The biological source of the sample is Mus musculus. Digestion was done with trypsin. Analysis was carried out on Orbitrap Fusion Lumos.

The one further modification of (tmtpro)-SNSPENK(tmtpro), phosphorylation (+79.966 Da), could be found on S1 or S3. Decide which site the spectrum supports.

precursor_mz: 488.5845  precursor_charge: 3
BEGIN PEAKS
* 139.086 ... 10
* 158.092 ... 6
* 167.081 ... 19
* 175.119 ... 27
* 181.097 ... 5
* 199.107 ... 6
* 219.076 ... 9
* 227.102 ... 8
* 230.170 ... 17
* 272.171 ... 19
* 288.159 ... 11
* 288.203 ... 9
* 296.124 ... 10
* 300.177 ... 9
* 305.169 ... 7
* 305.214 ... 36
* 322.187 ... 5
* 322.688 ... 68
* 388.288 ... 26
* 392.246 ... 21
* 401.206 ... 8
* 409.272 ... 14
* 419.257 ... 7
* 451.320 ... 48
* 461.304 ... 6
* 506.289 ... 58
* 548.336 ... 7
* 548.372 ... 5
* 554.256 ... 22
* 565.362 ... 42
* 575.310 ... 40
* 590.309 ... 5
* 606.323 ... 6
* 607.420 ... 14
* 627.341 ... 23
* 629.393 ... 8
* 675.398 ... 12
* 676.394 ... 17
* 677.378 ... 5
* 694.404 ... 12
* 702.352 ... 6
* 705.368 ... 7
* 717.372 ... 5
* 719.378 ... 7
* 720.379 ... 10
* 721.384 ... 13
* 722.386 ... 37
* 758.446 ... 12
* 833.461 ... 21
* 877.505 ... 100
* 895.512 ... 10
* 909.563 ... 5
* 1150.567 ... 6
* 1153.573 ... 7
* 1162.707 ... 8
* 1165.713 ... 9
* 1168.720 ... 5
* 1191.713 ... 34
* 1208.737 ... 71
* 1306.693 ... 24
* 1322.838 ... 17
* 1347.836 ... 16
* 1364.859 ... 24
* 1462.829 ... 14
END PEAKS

So it is S3: (tmtpro)-SNS(ph)PENK(tmtpro). The assignment to S3 agrees with b1 at 392.246 and b2 at 506.289, while the assignment to S1 does not.

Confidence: 99%
Peaks accounted for:
506.289	b2
451.320	y1
565.362	y2
575.310	b3-H3PO4
305.214	tag ion
392.246	b1
676.394	y3-H2O
694.404	y3
548.336	y2-NH3
677.378	y3-NH3